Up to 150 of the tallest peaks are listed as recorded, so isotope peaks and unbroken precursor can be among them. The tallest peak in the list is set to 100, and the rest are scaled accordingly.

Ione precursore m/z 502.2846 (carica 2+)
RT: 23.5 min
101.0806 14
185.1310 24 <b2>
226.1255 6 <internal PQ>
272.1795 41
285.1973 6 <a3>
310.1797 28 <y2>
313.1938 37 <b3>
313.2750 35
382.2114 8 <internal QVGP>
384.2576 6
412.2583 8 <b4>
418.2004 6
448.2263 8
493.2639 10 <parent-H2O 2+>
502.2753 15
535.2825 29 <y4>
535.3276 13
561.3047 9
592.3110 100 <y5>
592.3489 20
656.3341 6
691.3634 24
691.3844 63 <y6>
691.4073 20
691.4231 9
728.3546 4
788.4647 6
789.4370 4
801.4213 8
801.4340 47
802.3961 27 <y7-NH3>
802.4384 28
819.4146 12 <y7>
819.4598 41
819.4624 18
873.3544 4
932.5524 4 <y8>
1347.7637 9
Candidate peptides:
#1 ALQVGPQYK - 99%
PTMs: none
Elemental formula: C46H74N12O13
Calculated mass: 1002.5498 Da
Precursor error: +4.8 ppm
Share of listed intensity explained: 48%
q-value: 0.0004
Order not shown by the fragments: P6-Q7, Y8-K9

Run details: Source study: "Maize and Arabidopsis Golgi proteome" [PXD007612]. Organisms in this study: Arabidopsis thaliana and Zea mays. The protein sample was treated with trypsin for digestion. The peptides were measured on TripleTOF 5600.